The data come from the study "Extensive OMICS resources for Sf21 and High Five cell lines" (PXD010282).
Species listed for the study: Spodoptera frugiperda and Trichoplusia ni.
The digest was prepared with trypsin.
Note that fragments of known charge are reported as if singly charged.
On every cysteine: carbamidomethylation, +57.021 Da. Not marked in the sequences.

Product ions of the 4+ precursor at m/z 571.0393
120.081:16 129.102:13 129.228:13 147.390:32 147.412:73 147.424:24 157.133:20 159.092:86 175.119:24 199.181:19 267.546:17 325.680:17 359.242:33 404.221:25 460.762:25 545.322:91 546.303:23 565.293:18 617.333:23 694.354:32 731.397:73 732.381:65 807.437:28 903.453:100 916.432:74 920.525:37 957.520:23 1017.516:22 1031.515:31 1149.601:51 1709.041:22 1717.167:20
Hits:
1. KGEHLEILNDTQGDWWLAR - 99%
PTMs: none
Elemental formula: C102H153N29O31
Error: -0.3 ppm
Bond coverage: 10 of 18
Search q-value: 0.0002
Peak identities:
imm. W 159.092
y1+ 175.119
y3+ 359.242
b7++ 404.221
b8++ 460.762
y4+ 545.322
b6+ 694.354
y5+ 731.397
b7+ 807.437
y7+ 903.453
b8+ 920.525
y8+ 1031.515
b10+ 1149.601